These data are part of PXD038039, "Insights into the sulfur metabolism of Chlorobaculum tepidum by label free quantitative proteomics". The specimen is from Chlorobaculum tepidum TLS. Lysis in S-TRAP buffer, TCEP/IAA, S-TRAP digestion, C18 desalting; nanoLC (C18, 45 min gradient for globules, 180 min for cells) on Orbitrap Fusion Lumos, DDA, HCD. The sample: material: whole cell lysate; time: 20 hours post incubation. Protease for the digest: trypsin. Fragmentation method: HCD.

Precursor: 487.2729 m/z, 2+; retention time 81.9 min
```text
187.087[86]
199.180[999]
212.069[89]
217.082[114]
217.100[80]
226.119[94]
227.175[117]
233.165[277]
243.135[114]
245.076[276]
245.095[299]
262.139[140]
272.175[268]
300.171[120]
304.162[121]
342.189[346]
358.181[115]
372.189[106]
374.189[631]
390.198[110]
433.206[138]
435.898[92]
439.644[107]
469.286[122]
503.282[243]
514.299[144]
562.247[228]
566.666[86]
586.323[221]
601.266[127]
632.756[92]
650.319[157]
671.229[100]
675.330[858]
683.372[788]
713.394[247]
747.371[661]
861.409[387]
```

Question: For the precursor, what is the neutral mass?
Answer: It comes to 972.531 Da, via (m/z − 1.00728) × 2.

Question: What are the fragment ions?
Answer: 262.14 = y2+ | 390.20 = y3+ | 503.28 = y4+ | 650.32 = y5+ | 747.37 = y6+ | 374.19 = y6++ | 227.18 = b2+ | 372.19 = y3-H2O+ | 586.32 = y5-CH4SO+ | 683.37 = y6-CH4SO+ | 342.19 = y6-CH4SO++ | 199.18 = a2+ | 358.18 = int(IPM[Oxidation]) | 601.27 = int(PM[Oxidation]LQD)

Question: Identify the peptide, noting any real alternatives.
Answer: LIPM[Oxidation]LQDK
P(correct): 99%
Probable co-eluting peptide: IWIEEER (2+), giving 300.17 = b2+ | 304.16 = y2+ | 433.21 = y3+ | 562.25 = y4+ | 675.33 = y5+ | 861.41 = y6+